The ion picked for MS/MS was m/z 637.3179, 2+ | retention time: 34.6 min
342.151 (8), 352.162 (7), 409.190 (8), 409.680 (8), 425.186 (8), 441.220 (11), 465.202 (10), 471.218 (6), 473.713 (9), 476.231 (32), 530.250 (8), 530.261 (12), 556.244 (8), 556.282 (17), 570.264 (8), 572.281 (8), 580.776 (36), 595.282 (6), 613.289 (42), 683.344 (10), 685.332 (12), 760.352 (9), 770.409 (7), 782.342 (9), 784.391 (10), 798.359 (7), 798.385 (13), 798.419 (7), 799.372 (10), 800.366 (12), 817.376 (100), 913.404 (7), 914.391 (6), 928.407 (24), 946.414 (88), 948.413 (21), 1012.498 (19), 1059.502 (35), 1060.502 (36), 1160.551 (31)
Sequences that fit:
1. ITIEGFHVDDK - very strong, 99%
Monoisotopic mass: 1272.6350 Da; Matched intensity: 76%; Bond coverage: 8 of 10; Precursor neutral mass: 1272.621 Da; Residues whose order the peaks leave open: V8-D9, D10-K11
Fragment annotation:
342.151 8 internal-GFH
352.162 7 ?
409.190 8 y7++
409.680 8 ?
425.186 8 ?
441.220 11 internal-GFHV
465.202 10 y8-NH3++
471.218 6 ?
473.713 9 y8++
476.231 32 y4
530.250 8 ?
530.261 12 y9++
556.244 8 ?
556.282 17 ?
570.264 8 ?
572.281 8 ?
580.776 36 y10++
595.282 6 y5-H2O
613.289 42 y5
683.344 10 ?
685.332 12 ?
760.352 9 y6
770.409 7 a7
782.342 9 ?
784.391 10 ?
798.359 7 ?
798.385 13 ?
798.419 7 b7
799.372 10 y7-H2O
800.366 12 y7-NH3
817.376 100 y7
913.404 7 ?
914.391 6 ?
928.407 24 y8-H2O
946.414 88 y8
948.413 21 ?
1012.498 19 b9
1059.502 35 y9
1060.502 36 y9 isotope
1160.551 31 y10

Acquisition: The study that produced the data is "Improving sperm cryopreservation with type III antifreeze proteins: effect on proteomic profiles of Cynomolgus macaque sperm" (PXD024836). Sample conditions: organism: Macaca fascicularis; material: sperm. Digestion was done with trypsin. The mass spectrometer was timsTOF Pro.